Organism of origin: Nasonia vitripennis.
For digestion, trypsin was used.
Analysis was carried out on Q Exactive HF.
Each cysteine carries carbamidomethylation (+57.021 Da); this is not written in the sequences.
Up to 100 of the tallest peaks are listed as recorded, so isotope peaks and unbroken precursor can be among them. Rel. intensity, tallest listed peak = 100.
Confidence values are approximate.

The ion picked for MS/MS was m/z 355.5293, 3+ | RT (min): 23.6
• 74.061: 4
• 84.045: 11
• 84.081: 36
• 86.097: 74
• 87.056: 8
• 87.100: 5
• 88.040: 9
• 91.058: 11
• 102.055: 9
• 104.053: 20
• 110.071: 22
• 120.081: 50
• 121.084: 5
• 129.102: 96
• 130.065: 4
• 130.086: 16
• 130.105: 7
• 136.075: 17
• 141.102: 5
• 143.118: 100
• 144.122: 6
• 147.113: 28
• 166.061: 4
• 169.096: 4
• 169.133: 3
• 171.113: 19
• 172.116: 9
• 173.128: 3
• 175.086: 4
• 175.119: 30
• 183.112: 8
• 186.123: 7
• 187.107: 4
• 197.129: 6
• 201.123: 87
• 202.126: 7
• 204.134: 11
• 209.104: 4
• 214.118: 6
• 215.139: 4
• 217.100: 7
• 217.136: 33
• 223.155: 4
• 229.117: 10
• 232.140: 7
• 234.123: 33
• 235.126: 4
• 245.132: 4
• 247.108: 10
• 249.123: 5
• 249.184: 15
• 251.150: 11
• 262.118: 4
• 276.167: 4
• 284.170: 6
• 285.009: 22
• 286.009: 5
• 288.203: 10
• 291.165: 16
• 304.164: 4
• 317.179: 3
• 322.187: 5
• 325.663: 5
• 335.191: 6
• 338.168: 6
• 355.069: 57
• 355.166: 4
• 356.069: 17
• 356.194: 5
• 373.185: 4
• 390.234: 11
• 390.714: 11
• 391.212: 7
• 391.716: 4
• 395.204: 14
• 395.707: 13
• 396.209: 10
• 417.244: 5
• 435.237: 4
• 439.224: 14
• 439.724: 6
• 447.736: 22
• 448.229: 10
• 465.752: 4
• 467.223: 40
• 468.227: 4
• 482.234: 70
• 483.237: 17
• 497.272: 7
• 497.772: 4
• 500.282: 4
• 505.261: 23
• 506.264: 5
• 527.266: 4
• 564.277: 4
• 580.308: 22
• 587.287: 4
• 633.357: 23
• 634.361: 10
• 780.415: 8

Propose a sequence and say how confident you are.
AVNFKDVSGK (confident, 99%)

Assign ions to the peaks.
147.113 [y1+ +K], 74.061 [y1++], 204.134 [y2+ +G], 291.165 [y3+ +S], 390.234 [y4+ +V], 505.261 [y5+ +D], 633.357 [y6+ +K], 317.179 [y6++], 390.714 [y7++ +F], 447.736 [y8++ +N], 497.272 [y9++ +V], 171.113 [b2+ +AV], 129.102 [y1-H2O+], 130.086 [y1-NH3+], 186.123 [y2-H2O+], 187.107 [y2-NH3+], 439.224 [y8-NH3++], 143.118 [a2+], 84.081 [immonium K-NH3], 87.056 [immonium N], 88.040 [immonium D], 120.081 [immonium F], 121.084 [immonium F iso1], 130.105 [y1-H2O+ iso1], 144.122 [a2+ iso1], 391.212 [y7++ iso1], 391.716 [y7++ iso2], 439.724 [y8-NH3++ iso1], 497.772 [y9++ iso1], 506.264 [y5+ iso1], 634.361 [y6+ iso1]

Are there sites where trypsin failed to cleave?
Total missed: 1 (after K5).

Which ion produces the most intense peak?
The annotation at m/z 143.118 is a2+, which stands for the first 2 residues (AV), charge 1+, minus CO.